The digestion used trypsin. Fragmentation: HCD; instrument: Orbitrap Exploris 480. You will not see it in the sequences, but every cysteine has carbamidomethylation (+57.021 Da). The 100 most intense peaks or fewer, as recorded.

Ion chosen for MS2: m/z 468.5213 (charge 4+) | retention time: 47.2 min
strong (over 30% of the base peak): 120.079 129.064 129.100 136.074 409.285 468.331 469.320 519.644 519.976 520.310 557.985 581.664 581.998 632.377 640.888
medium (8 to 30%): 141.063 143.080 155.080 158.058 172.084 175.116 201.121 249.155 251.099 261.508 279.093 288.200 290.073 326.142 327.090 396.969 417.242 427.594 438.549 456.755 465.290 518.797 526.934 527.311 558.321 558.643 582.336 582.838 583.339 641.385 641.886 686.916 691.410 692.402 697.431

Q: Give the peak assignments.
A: 129.064 b2, 136.074 imm(Y), 143.080 int AA, 175.116 y1, 251.099 int DY-CO, 279.093 int DY, 288.200 y2, 417.242 y3, 427.594 y10³⁺, 465.290 y11³⁺, 518.797 y8-NH3²⁺, 519.644 y12³⁺, 519.976 y12³⁺ iso1, 520.310 y12³⁺ iso2, 527.311 y8²⁺, 557.985 y13³⁺, 558.321 y13³⁺ iso1, 581.664 y14³⁺, 581.998 y14³⁺ iso1, 582.336 y14³⁺ iso2, 632.377 y10-NH3²⁺, 640.888 y10²⁺, 641.385 y10²⁺ iso1, 641.886 y10²⁺ iso2, 697.431 y11²⁺

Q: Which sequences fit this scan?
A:
  GAADYLVKPLRRNELR (99%)